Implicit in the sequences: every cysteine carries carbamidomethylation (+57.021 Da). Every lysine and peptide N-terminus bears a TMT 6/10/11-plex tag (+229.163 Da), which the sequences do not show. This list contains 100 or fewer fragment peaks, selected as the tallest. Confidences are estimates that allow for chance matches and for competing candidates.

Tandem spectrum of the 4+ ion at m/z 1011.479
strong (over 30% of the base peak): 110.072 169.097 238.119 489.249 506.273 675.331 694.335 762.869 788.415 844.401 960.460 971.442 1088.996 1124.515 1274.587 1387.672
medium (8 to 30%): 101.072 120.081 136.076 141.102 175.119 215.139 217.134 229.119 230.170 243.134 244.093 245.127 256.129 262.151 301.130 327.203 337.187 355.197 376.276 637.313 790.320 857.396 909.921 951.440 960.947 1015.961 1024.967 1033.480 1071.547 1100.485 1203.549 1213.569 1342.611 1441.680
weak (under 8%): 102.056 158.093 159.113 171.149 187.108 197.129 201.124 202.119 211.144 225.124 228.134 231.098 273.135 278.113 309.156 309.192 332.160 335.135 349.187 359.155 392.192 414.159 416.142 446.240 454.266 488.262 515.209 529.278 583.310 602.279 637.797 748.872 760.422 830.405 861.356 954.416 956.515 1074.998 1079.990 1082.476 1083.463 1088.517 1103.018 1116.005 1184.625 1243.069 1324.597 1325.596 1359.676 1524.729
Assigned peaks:
- 101.072: imm Q
- 102.056: imm E
- 110.072: imm H
- 120.081: imm F
- 136.076: imm Y
- 141.102: AP-CO internal
- 158.093: y1-NH3
- 159.113: SV-CO internal
- 169.097: AP internal
- 175.119: y1
- 187.108: SV internal
- 201.124: VE-CO internal
- 215.139: EL-CO internal
- 225.124: EL-H2O internal
- 229.119: VE internal
- 230.170: tag ion
- 231.098: TE internal
- 238.119: PAS-H2O internal
- 243.134: EL internal
- 244.093: DQ internal
- 245.127: y2-NH3
- 256.129: PAS internal
- 262.151: y2
- 273.135: HY-CO internal
- 278.113: NY internal
- 301.130: HY internal
- 332.160: PFS internal
- 335.135: NYG internal
- 355.197: PASV internal
- 359.155: TEQ internal
- 392.192: y3-NH3
- 416.142: GDQD internal
- 454.266: PASVV internal
- 488.262: y4-H2O
- 489.249: b3
- 506.273: y4
- 583.310: PASVVE internal
- 637.313: y5
- 675.331: b4
- 694.335: y6
- 760.422: a5
- 762.869: b12++
- 788.415: b5
- 844.401: b13++
- 857.396: y7
- 909.921: b14++
- 951.440: b15-H2O++
- 954.416: y8-NH3
- 960.460: b7
- 971.442: y8
- 1015.961: b16-H2O++
- 1024.967: b16++
- 1079.990: b17-H2O++
- 1082.476: y9-H2O
- 1083.463: y9-NH3
- 1088.517: b8
- 1088.996: b17++
- 1100.485: y9
- 1116.005: b18-NH3++
- 1124.515: b18++
- 1203.549: b9
- 1213.569: y10
- 1243.069: b21-H2O++
- 1274.587: b10
- 1324.597: y11-H2O
- 1325.596: y11-NH3
- 1342.611: y11
- 1359.676: a11
- 1387.672: b11
- 1441.680: y12
- 1524.729: b12
First choice: GSDWLGDQDAIHYMTEQAPASVVELENYGMPFSR (almost certain)
Modifications: only the fixed ones | Monoisotopic mass: 4041.8716 Da | Bonds covered: 25 of 33 | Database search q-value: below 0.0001 | Taxon: Mus musculus | Precursor neutral mass: 4041.887 Da | Residues whose order the peaks leave open: G1-D3, G6-D7, T15-E16, P19-V22, P31-F32

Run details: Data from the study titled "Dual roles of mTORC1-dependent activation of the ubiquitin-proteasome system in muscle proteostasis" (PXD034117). Sampled organism(s): Mus musculus. Experimental condition: material: skeletal muscle. Peptides were generated by digestion with trypsin. Mass spectrometer used: Q Exactive HF.